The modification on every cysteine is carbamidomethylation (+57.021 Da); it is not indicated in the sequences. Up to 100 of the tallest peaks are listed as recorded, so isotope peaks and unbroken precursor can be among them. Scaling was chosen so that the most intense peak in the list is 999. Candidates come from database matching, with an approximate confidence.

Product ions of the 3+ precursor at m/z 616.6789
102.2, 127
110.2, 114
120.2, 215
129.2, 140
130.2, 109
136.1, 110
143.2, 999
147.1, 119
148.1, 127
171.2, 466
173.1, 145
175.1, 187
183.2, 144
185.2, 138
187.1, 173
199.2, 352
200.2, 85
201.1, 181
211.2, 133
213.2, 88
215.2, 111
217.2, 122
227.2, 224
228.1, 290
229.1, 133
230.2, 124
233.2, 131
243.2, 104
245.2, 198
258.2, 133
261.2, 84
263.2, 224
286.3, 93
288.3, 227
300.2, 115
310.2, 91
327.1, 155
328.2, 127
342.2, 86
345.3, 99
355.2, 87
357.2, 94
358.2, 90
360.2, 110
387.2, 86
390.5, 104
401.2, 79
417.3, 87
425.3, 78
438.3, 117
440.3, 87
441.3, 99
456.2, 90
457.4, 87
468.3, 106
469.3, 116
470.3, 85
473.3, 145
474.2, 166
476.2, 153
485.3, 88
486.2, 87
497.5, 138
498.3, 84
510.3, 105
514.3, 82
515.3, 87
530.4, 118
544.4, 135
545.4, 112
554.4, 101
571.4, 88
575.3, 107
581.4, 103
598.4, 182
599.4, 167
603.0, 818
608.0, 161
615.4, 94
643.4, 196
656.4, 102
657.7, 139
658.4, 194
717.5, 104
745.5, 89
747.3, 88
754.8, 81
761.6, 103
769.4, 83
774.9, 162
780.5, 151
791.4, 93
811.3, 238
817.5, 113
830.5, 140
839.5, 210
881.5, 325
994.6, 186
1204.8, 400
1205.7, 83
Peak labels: 175.1 y1 +R, 288.3 y2 +L, 417.3 y3 +E, 530.4 y4 +I, 643.4 y5 +L, 780.5 y6 +H, 881.5 y7 +T, 994.6 y8 +I, 554.4 y9^2 +L, 1204.8 y10 +P, 603.0 y10^2, 717.5 y12^2 +TQ, 774.9 y13^2 +D, 839.5 y14^2 +E, 171.2 b2 +AV, 300.2 b3 +E, 143.2 a2, 387.2 a4, 110.2 immonium H, 1205.7 y10 iso1
Call: AVEDTQPLITHLIELR (0.99)
Molecular formula: C82H138N22O26; Precursor error: -0.2 ppm; Bond coverage: 13 of 15; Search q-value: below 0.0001; Precursor neutral mass: 1847.015 Da

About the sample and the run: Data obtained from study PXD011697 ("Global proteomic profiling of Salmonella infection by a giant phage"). Sample details: organism: Salmonella enterica serovar Typhimurium; material: cells; medium: M9CA medium with glucose. Protease: trypsin. MS/MS acquired on Orbitrap Fusion Lumos. The fragment scans are low resolution (about ±0.5 m/z).